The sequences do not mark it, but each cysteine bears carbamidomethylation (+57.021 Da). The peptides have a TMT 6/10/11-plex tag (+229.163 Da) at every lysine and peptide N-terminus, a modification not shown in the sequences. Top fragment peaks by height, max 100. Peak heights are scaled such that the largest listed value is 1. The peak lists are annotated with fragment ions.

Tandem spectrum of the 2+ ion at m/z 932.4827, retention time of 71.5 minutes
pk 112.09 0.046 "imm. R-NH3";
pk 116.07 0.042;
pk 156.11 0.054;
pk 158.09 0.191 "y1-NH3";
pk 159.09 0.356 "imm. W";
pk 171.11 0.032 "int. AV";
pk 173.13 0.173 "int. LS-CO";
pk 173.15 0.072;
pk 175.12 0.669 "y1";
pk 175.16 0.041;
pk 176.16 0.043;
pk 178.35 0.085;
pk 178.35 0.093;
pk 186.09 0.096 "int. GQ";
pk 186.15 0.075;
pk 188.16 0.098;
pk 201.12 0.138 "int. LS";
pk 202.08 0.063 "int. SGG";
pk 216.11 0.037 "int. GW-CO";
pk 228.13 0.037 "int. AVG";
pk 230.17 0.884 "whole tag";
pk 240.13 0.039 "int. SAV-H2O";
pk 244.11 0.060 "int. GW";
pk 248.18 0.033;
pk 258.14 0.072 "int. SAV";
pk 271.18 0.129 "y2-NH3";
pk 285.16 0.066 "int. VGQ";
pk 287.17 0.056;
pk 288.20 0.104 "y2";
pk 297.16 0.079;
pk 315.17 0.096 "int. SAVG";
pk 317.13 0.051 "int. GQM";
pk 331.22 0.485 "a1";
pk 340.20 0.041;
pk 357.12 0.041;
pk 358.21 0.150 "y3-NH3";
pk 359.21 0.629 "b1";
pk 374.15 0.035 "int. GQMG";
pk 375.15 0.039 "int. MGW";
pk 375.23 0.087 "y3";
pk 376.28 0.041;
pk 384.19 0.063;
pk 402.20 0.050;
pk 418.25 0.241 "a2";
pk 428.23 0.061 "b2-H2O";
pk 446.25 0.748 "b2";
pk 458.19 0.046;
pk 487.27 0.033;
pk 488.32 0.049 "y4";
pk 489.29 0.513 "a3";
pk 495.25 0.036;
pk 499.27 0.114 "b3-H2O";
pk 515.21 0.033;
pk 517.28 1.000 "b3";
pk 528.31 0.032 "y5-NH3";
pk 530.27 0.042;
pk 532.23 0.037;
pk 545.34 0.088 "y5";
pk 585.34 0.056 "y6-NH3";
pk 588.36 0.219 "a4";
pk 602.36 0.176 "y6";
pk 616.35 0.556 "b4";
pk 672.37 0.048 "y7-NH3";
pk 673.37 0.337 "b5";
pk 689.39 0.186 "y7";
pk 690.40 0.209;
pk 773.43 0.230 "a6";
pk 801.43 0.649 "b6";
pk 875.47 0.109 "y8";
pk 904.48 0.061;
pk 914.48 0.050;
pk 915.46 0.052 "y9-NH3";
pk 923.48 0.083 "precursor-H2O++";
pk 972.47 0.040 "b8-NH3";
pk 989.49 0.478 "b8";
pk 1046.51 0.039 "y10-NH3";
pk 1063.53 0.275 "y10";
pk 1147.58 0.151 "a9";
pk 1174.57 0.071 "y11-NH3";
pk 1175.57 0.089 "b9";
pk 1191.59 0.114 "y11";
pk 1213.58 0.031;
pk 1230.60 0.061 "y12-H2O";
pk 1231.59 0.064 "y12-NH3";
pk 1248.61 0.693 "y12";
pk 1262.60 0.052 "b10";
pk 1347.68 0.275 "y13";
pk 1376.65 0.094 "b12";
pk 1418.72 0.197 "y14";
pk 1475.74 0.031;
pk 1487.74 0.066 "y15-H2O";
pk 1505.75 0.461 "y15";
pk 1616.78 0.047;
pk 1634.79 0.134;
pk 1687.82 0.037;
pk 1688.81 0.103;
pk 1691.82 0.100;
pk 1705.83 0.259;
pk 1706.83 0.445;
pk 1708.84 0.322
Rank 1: ESAVGQMGWSGGLSLR [confident, 99%]
Calculated monoisotopic mass: 1862.9512 Da | Share of listed intensity explained: 82% | Protein's organism: Homo sapiens | Neutral mass: 1862.951 Da | Order taken from the database: M7-G8

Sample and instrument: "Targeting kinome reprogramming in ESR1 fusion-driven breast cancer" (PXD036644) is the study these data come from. Species listed for the study: Homo sapiens and Mus musculus. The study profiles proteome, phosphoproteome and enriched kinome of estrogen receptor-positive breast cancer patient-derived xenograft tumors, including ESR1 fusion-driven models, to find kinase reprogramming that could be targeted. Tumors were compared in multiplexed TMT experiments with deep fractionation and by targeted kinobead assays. The enzyme used for digestion was trypsin. MS instrument: LTQ Orbitrap | fragmentation: HCD.